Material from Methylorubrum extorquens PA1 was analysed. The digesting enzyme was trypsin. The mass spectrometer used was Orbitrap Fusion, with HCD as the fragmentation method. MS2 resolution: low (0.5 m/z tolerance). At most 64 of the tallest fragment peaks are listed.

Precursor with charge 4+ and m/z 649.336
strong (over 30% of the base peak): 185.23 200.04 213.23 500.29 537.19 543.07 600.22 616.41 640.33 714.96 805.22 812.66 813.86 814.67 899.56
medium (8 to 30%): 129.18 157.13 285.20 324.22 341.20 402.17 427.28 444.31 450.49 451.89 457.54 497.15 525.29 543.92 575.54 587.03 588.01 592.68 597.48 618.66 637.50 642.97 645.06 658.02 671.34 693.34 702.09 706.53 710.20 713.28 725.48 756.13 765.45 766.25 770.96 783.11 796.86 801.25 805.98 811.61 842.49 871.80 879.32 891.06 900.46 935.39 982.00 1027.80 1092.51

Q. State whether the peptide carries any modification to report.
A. No, none.

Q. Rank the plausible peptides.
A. VLAQLAEAGDPTNDATKPWPESRK
Certainty: confident, 99%

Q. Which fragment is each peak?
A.
mz,ion
616.41,y5
899.56,y7
450.49,y7 2+
658.02,y11 2+
714.96,y12 2+
765.45,y13 2+
813.86,y14 2+
543.07,y14 3+
871.80,y15 2+
935.39,y17 2+
213.23,b2
725.48,b7
129.18,y1-H2O
185.23,a2
645.06,precursor-H2O 4+
900.46,y7 13C

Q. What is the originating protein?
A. Catalase-related peroxidase (KEC54_13030, A0AAX3WPH9), residues 249 to 272; the same sequence is also encoded elsewhere (other genes: 1).

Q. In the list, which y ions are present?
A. y5, y7, y11, y12, y13, y14, y15 and y17.

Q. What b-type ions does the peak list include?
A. b2 and b7.

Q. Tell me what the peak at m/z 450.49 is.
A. m/z 450.49: y7 2+, the last 7 residues (PWPESRK), charge 2+.